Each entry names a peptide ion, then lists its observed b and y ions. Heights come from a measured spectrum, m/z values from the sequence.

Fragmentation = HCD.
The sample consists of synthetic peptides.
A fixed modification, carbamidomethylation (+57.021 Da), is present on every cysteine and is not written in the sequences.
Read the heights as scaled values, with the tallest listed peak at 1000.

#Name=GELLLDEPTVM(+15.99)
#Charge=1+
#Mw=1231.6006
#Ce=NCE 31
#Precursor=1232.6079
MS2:
166.053: 120 (y(1))
187.071: 30 (b(2))
265.122: 220 (y(2))
300.155: 230 (b(3))
366.169: 50 (y(3))
413.239: 120 (b(4))
463.222: 1000 (y(4))
526.324: 40 (b(5))
592.265: 40 (y(5))
641.350: 30 (b(6))
770.393: 50 (b(7))
820.376: 20 (y(7))
968.494: 20 (b(9))
//

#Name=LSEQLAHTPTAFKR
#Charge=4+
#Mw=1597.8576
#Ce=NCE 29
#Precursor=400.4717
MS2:
175.119: 420 (y(1))
201.123: 330 (b(2))
225.645: 100 (y(3)++)
261.163: 70 (y(4)++)
303.214: 170 (y(2))
343.526: 90 (y(9)+++)
360.214: 330 (y(6)++)
381.221: 90 (y(10)+++)
410.737: 150 (y(7)++)
450.282: 360 (y(3))
479.267: 320 (y(8)++)
514.785: 110 (y(9)++)
521.319: 420 (y(4))
571.327: 260 (y(10)++)
622.367: 330 (y(5))
719.420: 1000 (y(6))
820.468: 350 (y(7))
957.526: 70 (y(8))
//

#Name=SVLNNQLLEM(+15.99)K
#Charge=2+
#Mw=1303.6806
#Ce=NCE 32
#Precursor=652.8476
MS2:
147.113: 160 (y(1))
187.108: 1000 (b(2))
294.148: 490 (y(2))
300.192: 150 (b(3))
414.235: 40 (b(4))
423.191: 390 (y(3))
446.234: 20 (y(7)++)
503.255: 60 (y(8)++)
528.278: 40 (b(5))
536.275: 550 (y(4))
559.797: 70 (y(9)++)
649.359: 370 (y(5))
656.336: 40 (b(6))
769.420: 30 (b(7))
777.417: 150 (y(6))
891.460: 360 (y(7))
1005.503: 480 (y(8))
1118.587: 330 (y(9))
//

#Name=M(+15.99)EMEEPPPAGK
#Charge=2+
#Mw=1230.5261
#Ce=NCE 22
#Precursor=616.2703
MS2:
147.113: 10 (y(1))
204.134: 90 (y(2))
277.085: 450 (b(2))
372.224: 90 (y(4))
408.126: 270 (b(3))
469.277: 110 (y(5))
478.231: 20 (y(9)++)
537.168: 190 (b(4))
566.330: 1000 (y(6))
666.211: 540 (b(5))
695.372: 220 (y(7))
763.264: 50 (b(6))
824.415: 380 (y(8))
860.316: 50 (b(7))
955.455: 390 (y(9))
957.369: 20 (b(8))
1028.406: 80 (b(9))
1084.498: 20 (y(10))
//

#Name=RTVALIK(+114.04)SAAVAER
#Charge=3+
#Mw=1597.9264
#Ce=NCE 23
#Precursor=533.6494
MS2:
175.119: 20 (y(1))
304.162: 40 (y(2))
327.719: 40 (b(6)++)
352.190: 40 (y(7)++)
357.224: 40 (b(3))
375.199: 170 (y(3))
428.262: 120 (b(4))
448.787: 250 (b(7)++)
473.259: 460 (y(8)++)
474.267: 260 (y(4))
492.303: 80 (b(8)++)
527.822: 170 (b(9)++)
529.801: 170 (y(9)++)
541.346: 550 (b(5))
545.304: 490 (y(5))
563.341: 100 (b(10)++)
586.343: 30 (y(10)++)
612.875: 90 (b(11)++)
616.341: 400 (y(6))
654.430: 930 (b(6))
703.373: 1000 (y(7))
712.915: 30 (b(13)++)
945.511: 150 (y(8))
//